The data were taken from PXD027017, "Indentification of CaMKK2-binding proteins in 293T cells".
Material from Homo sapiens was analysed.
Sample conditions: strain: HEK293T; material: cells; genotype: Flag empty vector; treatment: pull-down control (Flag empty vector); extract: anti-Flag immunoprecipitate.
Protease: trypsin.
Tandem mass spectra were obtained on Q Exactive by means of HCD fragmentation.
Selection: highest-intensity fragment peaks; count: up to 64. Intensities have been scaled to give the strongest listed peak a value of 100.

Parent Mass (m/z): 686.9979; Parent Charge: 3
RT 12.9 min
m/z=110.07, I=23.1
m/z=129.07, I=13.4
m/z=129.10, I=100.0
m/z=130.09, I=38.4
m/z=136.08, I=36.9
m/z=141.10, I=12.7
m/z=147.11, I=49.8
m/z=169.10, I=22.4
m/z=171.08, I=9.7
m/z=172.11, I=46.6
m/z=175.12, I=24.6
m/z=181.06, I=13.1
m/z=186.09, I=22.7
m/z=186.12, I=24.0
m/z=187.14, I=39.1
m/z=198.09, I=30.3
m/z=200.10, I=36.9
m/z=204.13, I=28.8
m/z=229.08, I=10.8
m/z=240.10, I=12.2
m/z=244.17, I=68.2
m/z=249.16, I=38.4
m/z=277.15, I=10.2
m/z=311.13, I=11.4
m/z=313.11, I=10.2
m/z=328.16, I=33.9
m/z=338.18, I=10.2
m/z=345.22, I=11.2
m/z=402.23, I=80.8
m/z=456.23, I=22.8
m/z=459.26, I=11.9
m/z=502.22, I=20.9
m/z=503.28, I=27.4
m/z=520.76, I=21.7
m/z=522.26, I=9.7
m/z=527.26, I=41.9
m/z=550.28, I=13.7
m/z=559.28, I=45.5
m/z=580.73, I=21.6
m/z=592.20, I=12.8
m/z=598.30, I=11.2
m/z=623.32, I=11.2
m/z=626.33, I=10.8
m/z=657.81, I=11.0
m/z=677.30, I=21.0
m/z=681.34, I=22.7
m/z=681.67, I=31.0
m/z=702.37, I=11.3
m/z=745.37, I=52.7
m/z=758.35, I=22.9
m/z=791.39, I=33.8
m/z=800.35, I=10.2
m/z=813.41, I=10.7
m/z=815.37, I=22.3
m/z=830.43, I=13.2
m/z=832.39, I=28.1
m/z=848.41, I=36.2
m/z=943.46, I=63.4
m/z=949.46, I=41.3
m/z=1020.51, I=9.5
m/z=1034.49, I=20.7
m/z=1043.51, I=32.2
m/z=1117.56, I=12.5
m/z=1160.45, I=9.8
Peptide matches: {"(cam)-AAQQAASSSGQGQQAQTPTGK": 0.90}
Mods: carbamidomethylation on the N-terminus; Molecular formula: C81H135N29O34; Monoisotopic mass: 2057.9726 Da; Precursor mass error: -0.4 ppm; Species: Homo sapiens; Order not fixed by the main ion series: S7-Q13, A15-Q16, P18-T19
What each peak is: 129.07 is b1, 129.10 is y1-H2O, 130.09 is y1-NH3, 147.11 is y1, 172.11 is a2, 186.12 is y2-H2O, 200.10 is b2, 204.13 is y2, 311.13 is b3-NH3, 328.16 is b3, 402.23 is y4, 456.23 is b4, 503.28 is y5, 527.26 is b5, 598.30 is b6, 681.34 is parent-NH3 3+, 681.67 is parent-NH3 3+ 13C, 702.37 is y7, 758.35 is y16-NH3 2+, 813.41 is y8-NH3, 830.43 is y8